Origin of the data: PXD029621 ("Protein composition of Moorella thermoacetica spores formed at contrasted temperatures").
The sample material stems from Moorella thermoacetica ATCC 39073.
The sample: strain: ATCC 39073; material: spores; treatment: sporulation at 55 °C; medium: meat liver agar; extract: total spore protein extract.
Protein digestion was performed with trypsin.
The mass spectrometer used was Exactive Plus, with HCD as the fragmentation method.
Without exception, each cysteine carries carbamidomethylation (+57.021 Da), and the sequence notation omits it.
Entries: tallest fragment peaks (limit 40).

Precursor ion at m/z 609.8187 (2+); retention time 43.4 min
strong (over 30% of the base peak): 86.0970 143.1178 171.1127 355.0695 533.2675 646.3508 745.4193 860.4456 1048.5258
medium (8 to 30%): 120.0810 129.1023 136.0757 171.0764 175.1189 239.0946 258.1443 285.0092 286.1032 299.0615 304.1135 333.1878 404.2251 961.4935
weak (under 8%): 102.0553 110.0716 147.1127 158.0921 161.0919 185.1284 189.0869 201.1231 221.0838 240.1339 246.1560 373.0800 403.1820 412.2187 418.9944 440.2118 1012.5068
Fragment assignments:
175.1189,y1
246.1560,y2
333.1878,y3
404.2251,y4
533.2675,y5
646.3508,y6
745.4193,y7
860.4456,y8
961.4935,y9
1048.5258,y10
171.1127,b2
258.1443,b3
158.0921,y1-NH3
240.1339,b3-H2O
143.1178,a2
161.0919,int(ST-CO)
171.0764,int(ST-H2O)
189.0869,int(ST)
201.1231,int(IS)
286.1032,int(STD-H2O)
304.1135,int(STD)
403.1820,int(STDV)
86.0970,immonium L/I
102.0553,immonium E
First choice: GISTDVLEASAR
Estimated probability: 99%
Competing matches: nothing close
Molecular formula: C50H87N15O20; Calculated mass: 1217.6252 Da; Observed mass: 1217.623 Da; Order taken from the database: G1-I2